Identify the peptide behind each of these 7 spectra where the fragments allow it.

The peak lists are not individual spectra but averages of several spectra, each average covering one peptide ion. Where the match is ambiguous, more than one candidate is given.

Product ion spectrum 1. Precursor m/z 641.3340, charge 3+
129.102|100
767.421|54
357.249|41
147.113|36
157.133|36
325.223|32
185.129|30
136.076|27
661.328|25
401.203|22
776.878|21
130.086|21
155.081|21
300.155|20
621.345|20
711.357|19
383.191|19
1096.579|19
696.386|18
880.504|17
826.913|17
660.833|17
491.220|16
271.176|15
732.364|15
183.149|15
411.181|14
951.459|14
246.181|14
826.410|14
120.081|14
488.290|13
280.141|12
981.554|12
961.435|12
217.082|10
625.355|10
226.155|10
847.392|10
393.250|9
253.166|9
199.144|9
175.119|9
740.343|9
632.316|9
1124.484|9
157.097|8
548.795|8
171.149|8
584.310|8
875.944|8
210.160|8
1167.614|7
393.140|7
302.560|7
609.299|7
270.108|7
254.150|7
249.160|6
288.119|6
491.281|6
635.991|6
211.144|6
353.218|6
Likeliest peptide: (+43.01)-KVVMTGPSKDNTPMFVK
Probability correct: 75%
Other contenders: K(+43.01)VVMTGPSKDNTPMFVK [25%]
These differ only in where the modification sits.
Peaks accounted for (top candidate): 120.081 immonium F, 129.102 y1-H2O, 130.086 y1-NH3, 147.113 y1, 246.181 y2, 253.166 b2-H2O, 254.150 b2-NH3, 271.176 b2, 353.218 b3-NH3, 393.250 y3, 621.345 y5, 660.833 y12++, 661.328 y12++ isotope, 711.357 y13++, 776.878 y14++, 826.410 y15++, 826.913 y15++ isotope, 875.944 y16++, 951.459 y8

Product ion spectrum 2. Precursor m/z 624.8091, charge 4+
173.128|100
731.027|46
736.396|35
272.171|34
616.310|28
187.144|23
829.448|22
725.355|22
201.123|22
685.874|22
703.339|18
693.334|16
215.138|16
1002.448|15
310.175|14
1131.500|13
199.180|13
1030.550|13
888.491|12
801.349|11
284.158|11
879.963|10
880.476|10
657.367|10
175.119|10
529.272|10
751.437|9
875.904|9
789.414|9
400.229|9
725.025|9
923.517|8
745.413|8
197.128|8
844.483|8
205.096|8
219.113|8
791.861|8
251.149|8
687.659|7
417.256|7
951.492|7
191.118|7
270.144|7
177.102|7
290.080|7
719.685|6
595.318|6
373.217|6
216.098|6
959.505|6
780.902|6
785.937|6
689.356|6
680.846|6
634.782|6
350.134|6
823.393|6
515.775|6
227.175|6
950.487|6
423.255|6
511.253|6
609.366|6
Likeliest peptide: SIIGLM(+57.02)IESNIHEGNQSSEQPR
Probability correct: 80%
Other contenders: SIIGLMIE(+57.02)SNIHEGNQSSEQPR [10%]
These differ only in where the modification sits.
Peaks accounted for (top candidate): 173.128 a2, 175.119 y1, 201.123 b2, 272.171 y2, 400.229 y3, 529.272 y4, 616.310 y5, 634.782 y11++, 703.339 y6, 791.861 y14++, 1131.500 y10

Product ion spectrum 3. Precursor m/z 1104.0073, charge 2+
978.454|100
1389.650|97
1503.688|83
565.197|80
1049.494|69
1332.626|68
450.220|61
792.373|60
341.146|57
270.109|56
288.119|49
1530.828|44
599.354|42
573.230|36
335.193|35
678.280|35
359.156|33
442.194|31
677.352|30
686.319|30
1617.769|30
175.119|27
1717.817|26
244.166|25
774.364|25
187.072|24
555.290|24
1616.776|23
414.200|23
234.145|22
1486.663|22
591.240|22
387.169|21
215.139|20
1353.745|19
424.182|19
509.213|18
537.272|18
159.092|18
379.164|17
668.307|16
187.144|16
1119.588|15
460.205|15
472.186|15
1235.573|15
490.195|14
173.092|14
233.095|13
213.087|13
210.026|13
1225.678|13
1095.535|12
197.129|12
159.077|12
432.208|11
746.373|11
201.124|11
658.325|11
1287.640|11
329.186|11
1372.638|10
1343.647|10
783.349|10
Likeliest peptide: GETAMTINGPWAWS(+27.99)NIDTSK
Probability correct: 99%
Molecular formula: C96H143N25O33S
Share of listed intensity explained: 67%
Bonds covered: 16 of 19
Order taken from the database: G1-E2, N15-I16, S19-K20
Peaks accounted for: 159.077 a2, 159.092 immonium W, 173.092 int. TA, 187.072 b2, 187.144 int. TI-CO, 197.129 int. TI-H2O, 215.139 int. TI, 233.095 int. MT, 234.145 y2, 270.109 b3-H2O, 288.119 b3, 329.186 int. TIN, 335.193 y3, 341.146 b4-H2O, 359.156 b4, 432.208 y4-H2O, 450.220 y4, 472.186 b5-H2O, 490.195 b5, 573.230 b6-H2O, 591.240 b6, 677.352 y6, 686.319 b7-H2O, 774.364 y7-H2O, 792.373 y7, 978.454 y8, 1049.494 y9, 1235.573 y10, 1332.626 y11, 1389.650 y12, 1486.663 y13-NH3, 1503.688 y13, 1616.776 y14, 1617.769 y14 isotope, 1717.817 y15

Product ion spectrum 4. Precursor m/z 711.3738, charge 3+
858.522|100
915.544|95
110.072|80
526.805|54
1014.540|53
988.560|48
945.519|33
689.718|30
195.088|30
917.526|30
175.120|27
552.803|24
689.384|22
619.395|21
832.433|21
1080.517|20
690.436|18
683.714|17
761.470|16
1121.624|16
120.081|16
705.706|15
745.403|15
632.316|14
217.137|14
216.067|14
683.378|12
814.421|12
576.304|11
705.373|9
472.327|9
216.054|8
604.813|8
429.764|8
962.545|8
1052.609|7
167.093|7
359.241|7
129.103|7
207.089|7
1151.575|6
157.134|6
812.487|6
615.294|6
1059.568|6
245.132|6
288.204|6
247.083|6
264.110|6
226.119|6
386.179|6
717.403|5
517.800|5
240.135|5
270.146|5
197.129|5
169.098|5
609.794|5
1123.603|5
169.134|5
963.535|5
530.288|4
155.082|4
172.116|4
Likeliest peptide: NDRFVISLC(+31.99)HGPAAFLALR
Probability correct: 99%
Molecular formula: C95H150N28O26S
Share of listed intensity explained: 65%
Bonds covered: 15 of 18
Order taken from the database: N1-R3, F4-V5
Peaks accounted for: 110.072 immonium H, 120.081 immonium F, 155.082 int. GP, 167.093 int. HG-CO, 169.098 int. PA, 175.120 y1, 195.088 int. HG, 226.119 int. GPA, 240.135 int. PAA, 288.204 y2, 359.241 y3, 386.179 b3, 429.764 y8++, 472.327 y4, 526.805 y10++, 615.294 b5-NH3, 619.395 y5, 632.316 b5, 690.436 y6, 705.373 p-H2O+++, 705.706 p-NH3+++, 717.403 a6, 745.403 b6, 761.470 y7, 814.421 b7-H2O, 832.433 b7, 858.522 y8, 915.544 y9, 917.526 a8, 945.519 b8, 1052.609 y10, 1080.517 b9

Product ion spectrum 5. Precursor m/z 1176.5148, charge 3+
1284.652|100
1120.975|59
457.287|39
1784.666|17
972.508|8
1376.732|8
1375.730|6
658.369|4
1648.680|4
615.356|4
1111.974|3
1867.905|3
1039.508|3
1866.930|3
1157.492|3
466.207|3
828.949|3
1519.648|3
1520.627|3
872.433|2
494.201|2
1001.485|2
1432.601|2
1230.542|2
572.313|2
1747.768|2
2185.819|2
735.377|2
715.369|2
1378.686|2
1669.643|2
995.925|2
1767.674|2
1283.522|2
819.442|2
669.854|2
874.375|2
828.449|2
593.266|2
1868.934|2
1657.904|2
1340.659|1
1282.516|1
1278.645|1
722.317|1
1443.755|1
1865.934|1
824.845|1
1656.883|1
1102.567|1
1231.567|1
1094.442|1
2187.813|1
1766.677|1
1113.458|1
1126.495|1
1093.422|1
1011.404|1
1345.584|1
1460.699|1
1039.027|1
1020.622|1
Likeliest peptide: YEDFELGGTFKYSGWVESSDNDEHYDPGKR
Probability correct: 90%
Molecular formula: C157H215N39O55
Share of listed intensity explained: 39%
Bonds covered: 13 of 29
Order taken from the database: Y1-K11, Y12-S13, G14-W15, N21-D22, P27-R30
Peaks accounted for: 457.287 y4, 494.201 int. YSGW, 572.313 y5, 735.377 y6, 824.845 y14++, 872.433 y7, 874.375 y15++, 995.925 y17++, 1001.485 y8, 1111.974 y19-H2O++, 1120.975 y19++, 1230.542 y10, 1345.584 y11, 1432.601 y12, 1519.648 y13, 1520.627 b13-NH3, 1648.680 y14, 1747.768 y15

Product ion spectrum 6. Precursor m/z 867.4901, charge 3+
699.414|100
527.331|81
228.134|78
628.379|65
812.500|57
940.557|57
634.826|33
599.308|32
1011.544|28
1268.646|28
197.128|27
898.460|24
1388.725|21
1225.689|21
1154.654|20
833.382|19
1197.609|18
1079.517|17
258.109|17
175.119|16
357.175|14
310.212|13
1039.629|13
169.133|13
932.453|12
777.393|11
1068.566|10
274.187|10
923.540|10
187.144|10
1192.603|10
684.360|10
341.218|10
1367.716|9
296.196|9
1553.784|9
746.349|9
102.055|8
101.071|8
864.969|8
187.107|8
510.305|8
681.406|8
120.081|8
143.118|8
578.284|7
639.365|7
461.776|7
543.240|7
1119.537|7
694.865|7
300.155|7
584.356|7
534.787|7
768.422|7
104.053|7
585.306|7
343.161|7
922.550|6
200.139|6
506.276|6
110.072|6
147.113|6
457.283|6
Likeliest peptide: ILFHGAQILGEPVADVQLATPGVVR
Probability correct: 90%
Molecular formula: C119H194N32O33
Share of listed intensity explained: 59%
Bonds covered: 11 of 24
Order taken from the database: I1-A6, Q7-V13, P21-V23
Peaks accounted for: 101.071 immonium Q, 102.055 immonium E, 110.072 immonium H, 120.081 immonium F, 169.133 int. PV-CO, 175.119 y1, 197.128 int. PV, 200.139 int. VQ-CO, 228.134 int. VQ, 274.187 y2, 300.155 int. LGE, 341.218 int. VQL, 343.161 int. DVQ, 461.776 y9-H2O++, 510.305 y5-NH3, 527.331 y5, 628.379 y6, 639.365 b6, 681.406 y7-H2O, 699.414 y7, 812.500 y8, 922.550 y9-H2O, 923.540 y9-NH3, 940.557 y9, 1039.629 y10, 1154.654 y11, 1225.689 y12

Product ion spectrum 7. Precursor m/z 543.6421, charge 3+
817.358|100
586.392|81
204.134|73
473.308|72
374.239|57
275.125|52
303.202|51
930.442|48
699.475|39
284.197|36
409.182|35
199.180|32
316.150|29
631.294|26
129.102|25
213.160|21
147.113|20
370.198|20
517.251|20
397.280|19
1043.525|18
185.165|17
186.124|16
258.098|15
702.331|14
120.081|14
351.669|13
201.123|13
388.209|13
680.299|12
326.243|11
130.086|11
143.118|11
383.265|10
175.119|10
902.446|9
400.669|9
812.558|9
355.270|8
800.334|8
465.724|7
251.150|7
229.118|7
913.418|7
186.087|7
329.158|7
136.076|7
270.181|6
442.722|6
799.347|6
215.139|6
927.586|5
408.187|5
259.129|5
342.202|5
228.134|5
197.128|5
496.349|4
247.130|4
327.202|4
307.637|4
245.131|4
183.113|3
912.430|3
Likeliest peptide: HHVE(+14.02)NADLLIVAVGK
Probability correct: 99%
Molecular formula: C73H121N21O21
Share of listed intensity explained: 85%
Bonds covered: 12 of 14
Order taken from the database: V3-E4
Peaks accounted for: 129.102 y1-H2O, 130.086 y1-NH3, 147.113 y1, 185.165 int. IV-CO, 186.087 int. NA, 186.124 y2-H2O, 201.123 int. DL-CO, 204.134 y2, 213.160 int. IV, 228.134 int. AVG, 229.118 int. DL, 247.130 a2, 259.129 b4++, 270.181 int. VAV, 275.125 b2, 284.197 int. IVA, 303.202 y3, 307.637 b5-NH3++, 316.150 b5++, 326.243 int. LIV, 327.202 int. VAVG, 342.202 int. DLL, 351.669 b6++, 374.239 y4, 383.265 int. IVAV, 397.280 int. LIVA, 400.669 b7-NH3++, 409.182 b7++, 465.724 b8++, 473.308 y5, 517.251 b4, 586.392 y6, 631.294 b5, 699.475 y7, 702.331 b6, 799.347 b7-H2O, 800.334 b7-NH3, 812.558 y8, 817.358 b7, 902.446 a8, 912.430 b8-H2O, 913.418 b8-NH3, 927.586 y9, 930.442 b8, 1043.525 b9

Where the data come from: Taxonomy: Escherichia coli. Peptide fragmentation: HCD.